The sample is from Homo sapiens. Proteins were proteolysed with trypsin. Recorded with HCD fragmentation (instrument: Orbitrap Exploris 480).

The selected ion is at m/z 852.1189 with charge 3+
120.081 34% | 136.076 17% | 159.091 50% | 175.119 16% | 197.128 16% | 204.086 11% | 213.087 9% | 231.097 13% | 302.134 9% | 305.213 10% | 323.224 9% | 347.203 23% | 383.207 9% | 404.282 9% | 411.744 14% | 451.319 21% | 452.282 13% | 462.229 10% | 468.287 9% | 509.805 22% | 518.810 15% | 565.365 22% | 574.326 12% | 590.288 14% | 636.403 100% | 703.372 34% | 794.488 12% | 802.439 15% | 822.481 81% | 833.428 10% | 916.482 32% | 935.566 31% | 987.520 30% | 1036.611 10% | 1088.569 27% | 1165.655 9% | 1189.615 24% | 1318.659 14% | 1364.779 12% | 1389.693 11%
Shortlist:
1. [TMTpro]-FLAWLTEAETTANVLQDATR [99%]
Modified residues: a TMTpro tag on the N-terminus | Theoretical neutral mass: 2553.3400 Da | Error: -2.0 ppm | Cleavages seen: 18 of 19 | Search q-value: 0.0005 | From protein: Dystrophin (DMD, P11532) | Location: 2701-2720 | Organism: Homo sapiens | Neutral mass: 2553.335 Da
Labelled peaks:
120.081 34% immonium F | 136.076 17% ? | 159.091 50% immonium W | 175.119 16% y1 | 197.128 16% ? | 204.086 11% ? | 213.087 9% internal-TE-H2O | 231.097 13% internal-TE | 302.134 9% internal-TEA | 305.213 10% tag ion | 323.224 9% ? | 347.203 23% y3 | 383.207 9% ? | 404.282 9% ? | 411.744 14% ? | 451.319 21% ? | 452.282 13% b1 | 462.229 10% y4 | 468.287 9% ? | 509.805 22% ? | 518.810 15% ? | 565.365 22% b2 | 574.326 12% ? | 590.288 14% y5 | 636.403 100% b3 | 703.372 34% y6 | 794.488 12% a4 | 802.439 15% y7 | 822.481 81% b4 | 833.428 10% ? | 916.482 32% y8 | 935.566 31% b5 | 987.520 30% y9 | 1036.611 10% b6 | 1088.569 27% y10 | 1165.655 9% b7 | 1189.615 24% y11 | 1318.659 14% y12 | 1364.779 12% ? | 1389.693 11% y13